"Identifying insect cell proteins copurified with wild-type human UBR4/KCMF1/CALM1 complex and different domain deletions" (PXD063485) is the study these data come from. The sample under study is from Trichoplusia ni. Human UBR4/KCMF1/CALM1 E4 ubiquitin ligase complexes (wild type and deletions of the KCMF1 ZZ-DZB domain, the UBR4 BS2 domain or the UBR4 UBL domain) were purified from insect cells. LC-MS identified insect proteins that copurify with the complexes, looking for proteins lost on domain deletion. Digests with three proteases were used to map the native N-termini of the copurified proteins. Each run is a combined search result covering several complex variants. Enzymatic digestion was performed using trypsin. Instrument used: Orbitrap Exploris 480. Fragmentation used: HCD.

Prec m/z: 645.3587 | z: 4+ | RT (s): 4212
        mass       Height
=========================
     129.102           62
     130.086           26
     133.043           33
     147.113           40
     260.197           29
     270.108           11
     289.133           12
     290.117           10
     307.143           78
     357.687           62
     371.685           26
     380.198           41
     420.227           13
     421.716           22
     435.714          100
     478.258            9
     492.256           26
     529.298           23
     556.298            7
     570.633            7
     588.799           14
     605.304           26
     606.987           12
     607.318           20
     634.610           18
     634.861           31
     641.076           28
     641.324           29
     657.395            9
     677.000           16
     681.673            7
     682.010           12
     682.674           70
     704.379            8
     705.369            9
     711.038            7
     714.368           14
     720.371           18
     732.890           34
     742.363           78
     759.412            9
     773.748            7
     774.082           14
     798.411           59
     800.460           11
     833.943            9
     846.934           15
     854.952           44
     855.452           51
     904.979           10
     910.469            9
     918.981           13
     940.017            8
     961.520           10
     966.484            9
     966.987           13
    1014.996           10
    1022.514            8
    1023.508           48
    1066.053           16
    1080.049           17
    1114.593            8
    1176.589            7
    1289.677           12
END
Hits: unassigned
Neutral mass: 2577.406 Da